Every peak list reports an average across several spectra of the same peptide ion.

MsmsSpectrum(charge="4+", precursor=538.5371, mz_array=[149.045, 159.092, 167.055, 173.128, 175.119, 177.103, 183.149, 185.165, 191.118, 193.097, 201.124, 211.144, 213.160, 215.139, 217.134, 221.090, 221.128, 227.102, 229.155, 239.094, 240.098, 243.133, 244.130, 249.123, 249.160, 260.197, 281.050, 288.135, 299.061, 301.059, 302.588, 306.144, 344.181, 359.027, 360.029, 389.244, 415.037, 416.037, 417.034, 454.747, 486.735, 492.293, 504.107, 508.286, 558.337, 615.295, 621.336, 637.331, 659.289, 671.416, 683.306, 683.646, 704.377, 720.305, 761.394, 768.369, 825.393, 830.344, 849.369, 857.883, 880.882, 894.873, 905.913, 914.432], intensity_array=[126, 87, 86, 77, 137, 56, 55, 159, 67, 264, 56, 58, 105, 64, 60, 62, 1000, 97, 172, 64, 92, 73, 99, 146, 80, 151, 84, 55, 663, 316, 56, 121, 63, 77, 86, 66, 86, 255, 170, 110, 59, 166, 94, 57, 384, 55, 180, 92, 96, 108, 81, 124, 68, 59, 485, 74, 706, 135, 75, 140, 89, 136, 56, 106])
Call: LVPIIADEARTFGM(+15.99)EGLFR
Probability: 0.90
PTMs: oxidation on M14 | Formula: C97H155N25O28S | Intensity explained: 23% | Protein match: Pyruvate dehydrogenase E1 component (aceE, P0AFG8) | Residues: 516-534 | Stretches of unproven order: L1-V2, P3-T11, G16-F18
Peak assignments: y7 at 825.393 | y7-CH4SO at 761.394 | y5 at 621.336 | y4 at 492.293 | a2 at 185.165 | y1 at 175.119 | b2 at 213.160 | y6 at 768.369 | y6-CH4SO at 704.377 | y8^2+ at 486.735

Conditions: Species sampled: Escherichia coli. Fragmentation was carried out by HCD.